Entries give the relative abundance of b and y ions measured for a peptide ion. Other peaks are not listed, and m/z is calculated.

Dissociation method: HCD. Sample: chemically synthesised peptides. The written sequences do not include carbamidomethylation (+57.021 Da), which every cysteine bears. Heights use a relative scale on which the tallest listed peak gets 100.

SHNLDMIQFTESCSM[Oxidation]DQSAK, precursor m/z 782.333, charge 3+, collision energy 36
147.113=43 [y1]
218.150=7 [y2]
225.098=48 [b2]
305.182=24 [y3]
339.141=29 [b3]
433.241=25 [y4]
548.267=10 [y5]
567.252=74 [b5]
695.303=11 [y6]
698.293=100 [b6]
782.332=15 [b13++]
782.335=15 [y7]
811.377=64 [b7]
939.435=44 [b8]
942.366=18 [y8]
1029.398=28 [y9]
1158.440=7 [y10]

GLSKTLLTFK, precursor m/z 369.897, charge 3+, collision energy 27
147.113=41 [y1]
171.113=27 [b2]
254.660=5 [y4++]
258.145=2 [b3]
294.181=43 [y2]
311.202=2 [y5++]
386.240=9 [b4]
395.229=86 [y3]
425.773=13 [y7++]
469.289=84 [y8++]
487.287=14 [b5]
508.313=50 [y4]
525.832=2 [y9++]
600.372=32 [b6]
621.397=24 [y5]
713.456=2 [b7]
722.445=100 [y6]
850.540=1 [y7]
937.572=1 [y8]

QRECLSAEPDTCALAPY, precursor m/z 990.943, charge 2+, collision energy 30
182.081=2 [y1]
279.134=100 [y2]
285.167=1 [b2]
350.171=11 [y3]
487.722=1 [b8++]
536.248=1 [b9++]
574.240=2 [b4]
593.761=1 [b10++]
644.285=4 [b11++]
687.324=4 [b5]
724.301=4 [b12++]
759.819=8 [b13++]
774.356=2 [b6]
816.361=2 [b14++]
845.393=6 [b7]
851.880=1 [b15++]
974.436=40 [b8]
1071.489=1 [b9]
1186.516=10 [b10]
1287.563=3 [b11]
1447.594=1 [b12]
1518.631=4 [b13]
1631.715=6 [b14]
1702.752=16 [b15]

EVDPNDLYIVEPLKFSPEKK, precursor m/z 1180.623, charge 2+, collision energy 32
147.113=6 [y1]
229.118=6 [b2]
275.208=26 [y2]
404.250=3 [y3]
501.303=52 [y4]
555.241=24 [b5]
588.335=36 [y5]
670.268=12 [b6]
707.919=3 [y12++]
735.404=31 [y6]
783.352=35 [b7]
789.451=6 [y13++]
845.993=9 [y14++]
863.499=22 [y7]
903.506=8 [y15++]
946.415=32 [b8]
960.527=3 [y16++]
976.583=4 [y8]
1009.054=96 [y17++]
1043.523=2 [b18++]
1059.499=16 [b9]
1066.567=12 [y18++]
1073.635=100 [y9]
1107.570=2 [b19++]
1158.568=6 [b10]
1202.678=59 [y10]
1301.746=74 [y11]
1414.830=63 [y12]
1577.894=52 [y13]
1690.978=11 [y14]
1806.005=4 [y15]
1859.943=3 [b16]

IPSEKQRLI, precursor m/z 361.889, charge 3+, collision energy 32
132.102=5 [y1]
211.144=1 [b2]
245.186=2 [y2]
329.224=10 [y5++]
393.745=3 [y6++]
401.287=13 [y3]
420.240=6 [b7++]
437.261=36 [y7++]
476.782=6 [b8++]
485.788=46 [y8++]
529.346=46 [y4]
657.441=50 [y5]
786.483=37 [y6]
839.473=2 [b7]
873.515=100 [y7]

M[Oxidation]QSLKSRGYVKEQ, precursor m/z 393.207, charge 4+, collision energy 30
147.076=39 [y1]
276.119=4 [y2]
333.676=2 [y5++]
362.187=2 [y6++]
363.133=2 [b3]
365.537=4 [y9+++]
403.231=8 [y10+++]
404.214=30 [y3]
424.226=4 [b7++]
432.236=25 [b11+++]
432.242=25 [y11+++]
440.238=4 [y7++]
452.737=4 [b8++]
474.928=3 [y12+++]
475.250=22 [b12+++]
483.754=100 [y8++]
503.282=9 [y4]
547.801=36 [y9++]
583.803=3 [b10++]
604.343=7 [y10++]
647.850=3 [b11++]
647.859=3 [y11++]
723.367=3 [y6]

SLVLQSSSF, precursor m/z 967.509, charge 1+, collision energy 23
201.123=10 [b2]
300.192=75 [b3]
413.276=61 [b4]
427.182=8 [y4]
541.334=88 [b5]
555.241=84 [y5]
628.366=85 [b6]
668.325=100 [y6]
715.398=43 [b7]
767.393=37 [y7]
802.430=59 [b8]

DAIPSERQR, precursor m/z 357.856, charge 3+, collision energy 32
175.119=29 [y1]
187.071=9 [b2]
230.143=6 [y3++]
294.664=2 [y4++]
300.155=1 [b3]
303.178=4 [y2]
338.180=10 [y5++]
386.707=100 [y6++]
443.249=15 [y7++]
459.279=1 [y3]
478.767=2 [y8++]
588.321=2 [y4]
675.353=4 [y5]
772.406=2 [y6]

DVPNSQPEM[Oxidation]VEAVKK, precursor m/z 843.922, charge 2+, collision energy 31
147.113=3 [y1]
215.103=4 [b2]
275.208=14 [y2]
374.276=5 [y3]
445.313=7 [y4]
523.781=8 [y9++]
574.356=7 [y5]
688.348=5 [y12++]
736.874=100 [y13++]
786.409=6 [y14++]
1046.555=68 [y9]
1174.614=4 [y10]
1261.646=14 [y11]
1375.689=5 [y12]
1472.741=6 [y13]

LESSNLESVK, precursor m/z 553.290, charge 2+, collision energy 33
147.113=10 [y1]
243.134=53 [b2]
246.181=3 [y2]
330.166=4 [b3]
333.213=16 [y3]
432.227=1 [y8++]
462.256=12 [y4]
496.748=1 [y9++]
531.241=5 [b5]
575.340=7 [y5]
644.325=1 [b6]
689.383=8 [y6]
773.368=1 [b7]
776.415=13 [y7]
863.447=100 [y8]
992.490=23 [y9]